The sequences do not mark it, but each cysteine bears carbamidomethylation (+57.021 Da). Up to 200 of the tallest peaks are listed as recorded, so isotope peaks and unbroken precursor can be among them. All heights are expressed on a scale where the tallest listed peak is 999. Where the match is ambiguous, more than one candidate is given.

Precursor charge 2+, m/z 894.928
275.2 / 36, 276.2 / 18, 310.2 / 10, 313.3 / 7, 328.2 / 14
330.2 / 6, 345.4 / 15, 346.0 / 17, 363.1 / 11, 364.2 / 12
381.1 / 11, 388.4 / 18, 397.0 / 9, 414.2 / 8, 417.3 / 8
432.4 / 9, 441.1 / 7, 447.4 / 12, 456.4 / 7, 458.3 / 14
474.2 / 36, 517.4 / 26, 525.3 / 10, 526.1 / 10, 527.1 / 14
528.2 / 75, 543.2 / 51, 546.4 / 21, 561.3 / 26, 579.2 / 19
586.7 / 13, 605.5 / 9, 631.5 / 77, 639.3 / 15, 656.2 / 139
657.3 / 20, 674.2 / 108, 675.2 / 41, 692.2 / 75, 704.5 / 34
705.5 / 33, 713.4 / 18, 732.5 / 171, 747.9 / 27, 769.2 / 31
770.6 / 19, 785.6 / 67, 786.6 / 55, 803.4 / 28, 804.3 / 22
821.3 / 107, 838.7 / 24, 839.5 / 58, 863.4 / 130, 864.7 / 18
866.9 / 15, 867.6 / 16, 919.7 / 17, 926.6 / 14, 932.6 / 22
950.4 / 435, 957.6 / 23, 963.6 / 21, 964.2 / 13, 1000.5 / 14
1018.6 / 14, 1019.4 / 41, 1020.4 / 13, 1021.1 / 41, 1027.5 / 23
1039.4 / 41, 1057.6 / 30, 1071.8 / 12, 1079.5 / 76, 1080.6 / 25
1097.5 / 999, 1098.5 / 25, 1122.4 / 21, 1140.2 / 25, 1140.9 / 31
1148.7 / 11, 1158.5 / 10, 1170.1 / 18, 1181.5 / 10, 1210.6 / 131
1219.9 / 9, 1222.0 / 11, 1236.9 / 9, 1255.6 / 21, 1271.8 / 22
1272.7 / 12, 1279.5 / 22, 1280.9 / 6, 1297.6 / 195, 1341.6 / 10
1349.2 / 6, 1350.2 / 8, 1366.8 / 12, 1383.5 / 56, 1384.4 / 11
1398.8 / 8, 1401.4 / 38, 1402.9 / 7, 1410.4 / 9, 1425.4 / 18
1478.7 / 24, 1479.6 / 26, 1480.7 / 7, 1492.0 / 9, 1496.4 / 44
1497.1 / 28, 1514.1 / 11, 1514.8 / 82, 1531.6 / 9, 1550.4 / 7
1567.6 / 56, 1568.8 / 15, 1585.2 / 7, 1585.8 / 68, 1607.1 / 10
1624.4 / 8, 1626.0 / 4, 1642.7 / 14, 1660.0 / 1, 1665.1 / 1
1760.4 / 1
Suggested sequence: ESFQSIFSMTNEIAGK
Confidence: 99%
Modified residues: none
Molecular formula: C78H121N19O27S
Calculated monoisotopic mass: 1787.8400 Da
Matched intensity: 62%
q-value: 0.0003
Protein match: Methyl-accepting chemotaxis protein McpB (mcpB, P39215)
Taxon: Bacillus subtilis
Annotation:
275.2 → y(3)+
474.2 → b(4)-H2O+
517.4 → y(5)+
561.3 → b(5)-H2O+
631.5 → y(6)+
674.2 → b(6)-H2O+
692.2 → b(6)+
732.5 → y(7)+
821.3 → b(7)-H2O+
839.5 → b(7)+
863.4 → y(8)+
932.6 → y(9)-H2O+
950.4 → y(9)+
1039.4 → b(9)-H2O+
1057.6 → b(9)+
1079.5 → y(10)-H2O+
1097.5 → y(10)+
1098.5 → y(10)+ iso1
1210.6 → y(11)+
1255.6 → b(11)-NH3+
1297.6 → y(12)+
1383.5 → b(12)-H2O+
1384.4 → b(12)-H2O+ iso1
1401.4 → b(12)+
1514.8 → b(13)+
1585.8 → b(14)+

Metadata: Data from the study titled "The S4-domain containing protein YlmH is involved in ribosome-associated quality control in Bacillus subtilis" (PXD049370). This sample is of Bacillus subtilis subsp. subtilis str. 168 origin. FLAG-tagged protein pulled down with anti-FLAG M2 beads from LB-grown cells, SDS-PAGE, in-gel trypsin digestion, C18 cleanup; Easy-nLC 1200, 50 cm C18 column, 60 min gradient, Q Exactive Plus, HCD, label-free. The sample: strain: 168; material: cells; medium: LB; extract: anti-FLAG affinity pull-down, in-gel tryptic digest. Digestion: trypsin. Source instrument: Q Exactive Plus. Expect fragment mass errors of up to 0.5 m/z.